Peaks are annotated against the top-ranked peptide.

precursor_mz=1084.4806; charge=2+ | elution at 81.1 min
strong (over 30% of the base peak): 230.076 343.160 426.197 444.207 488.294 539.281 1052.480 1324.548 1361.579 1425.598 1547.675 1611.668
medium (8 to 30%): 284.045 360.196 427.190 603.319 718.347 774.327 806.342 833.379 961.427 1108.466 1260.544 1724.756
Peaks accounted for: 360.196 (y3); 488.294 (y4); 603.319 (y5); 718.347 (y6); 833.379 (y7); 961.427 (y8); 1108.466 (y9); 1324.548 (y11); 1425.598 (y12); 1611.668 (y13); 806.342 (y13²⁺); 1724.756 (y14); 230.076 (b2); 343.160 (b3); 444.207 (b4); 1260.544 (y11-CH4SO); 1547.675 (y13-CH4SO); 426.197 (b4-H2O); 539.281 (b5-H2O); 1052.480 (parent-CH4SO²⁺)
Candidate peptides:
1. DNLTLWTSEM[Oxidation]QDDDKNRA (confidence 0.99)
Modifications: oxidation on M10 | Chemical formula: C88H138N26O36S | Explained intensity: 86% | Species: Chlamydomonas reinhardtii

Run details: This one is from Chlamydomonas reinhardtii. Sample conditions: material: soluble secretome of mating gametes; extract: SDS-PAGE gel slice, tryptic digest. Digestion enzyme: trypsin. The measurements were made on Orbitrap Fusion.